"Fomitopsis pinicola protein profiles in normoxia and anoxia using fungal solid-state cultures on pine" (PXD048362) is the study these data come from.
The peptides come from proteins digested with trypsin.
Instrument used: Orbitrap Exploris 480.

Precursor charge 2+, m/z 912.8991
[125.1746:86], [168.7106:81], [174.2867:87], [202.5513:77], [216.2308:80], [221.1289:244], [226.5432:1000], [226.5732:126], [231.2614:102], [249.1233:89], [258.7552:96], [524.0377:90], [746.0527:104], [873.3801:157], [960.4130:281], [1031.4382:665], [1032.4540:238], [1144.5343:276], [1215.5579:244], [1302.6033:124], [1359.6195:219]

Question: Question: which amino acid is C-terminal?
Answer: R = arginine.

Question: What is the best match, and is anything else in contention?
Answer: TFGC[Carbamidomethyl]GSAIASSSYMTER 99%

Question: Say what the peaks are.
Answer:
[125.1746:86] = none, [168.7106:81] = none, [174.2867:87] = none, [202.5513:77] = none, [216.2308:80] = none, [221.1289:244] = a_2, [226.5432:1000] = none, [226.5732:126] = none, [231.2614:102] = none, [249.1233:89] = b_2, [258.7552:96] = none, [524.0377:90] = none, [746.0527:104] = none, [873.3801:157] = y_7, [960.4130:281] = y_8, [1031.4382:665] = y_9, [1032.4540:238] = none, [1144.5343:276] = y_10, [1215.5579:244] = y_11, [1302.6033:124] = y_12, [1359.6195:219] = y_13

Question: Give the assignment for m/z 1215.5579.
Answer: The peak at m/z 1215.5579 is the ion y_11, which here means the last 11 residues (AIASSSYMTER), charge 1+.

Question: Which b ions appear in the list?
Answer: b2.